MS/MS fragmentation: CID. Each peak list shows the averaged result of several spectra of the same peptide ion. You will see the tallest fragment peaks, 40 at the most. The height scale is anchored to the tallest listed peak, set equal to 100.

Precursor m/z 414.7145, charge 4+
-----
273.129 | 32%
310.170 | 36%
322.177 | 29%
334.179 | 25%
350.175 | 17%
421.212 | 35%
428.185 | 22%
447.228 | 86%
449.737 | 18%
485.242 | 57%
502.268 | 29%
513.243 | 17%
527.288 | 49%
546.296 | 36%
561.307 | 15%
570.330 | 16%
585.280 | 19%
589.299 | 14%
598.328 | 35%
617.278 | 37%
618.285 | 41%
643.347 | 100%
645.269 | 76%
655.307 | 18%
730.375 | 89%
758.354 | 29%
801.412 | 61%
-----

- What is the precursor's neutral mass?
  Multiplying (m/z − 1.00728) by 4 gives a neutral mass of 1654.829 Da.

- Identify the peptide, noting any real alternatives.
  1. IYHLAC[Carbamidomethyl]PASPVHYK (very high, 99%)

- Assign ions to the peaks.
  [(310.170, "y2"), (322.177, "y5^2"), (334.179, "internal-PVH"), (421.212, "internal-SPVH"), (447.228, "y3"), (449.737, "y8^2"), (485.242, "internal-YHLA"), (527.288, "b4"), (546.296, "y4"), (570.330, "a5"), (589.299, "internal-PASPVH"), (598.328, "b5"), (643.347, "y5"), (730.375, "y6"), (758.354, "b6"), (801.412, "y7")]

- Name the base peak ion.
  Peak m/z 643.347 -> y5: the last 5 residues (PVHYK), charge 1+.

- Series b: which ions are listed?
  b4, b5 and b6.

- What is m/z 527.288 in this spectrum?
  m/z 527.288 represents b4, namely the first 4 residues (IYHL), charge 1+.

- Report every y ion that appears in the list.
  y2, y3, y4, y5, y6, y7 and y8.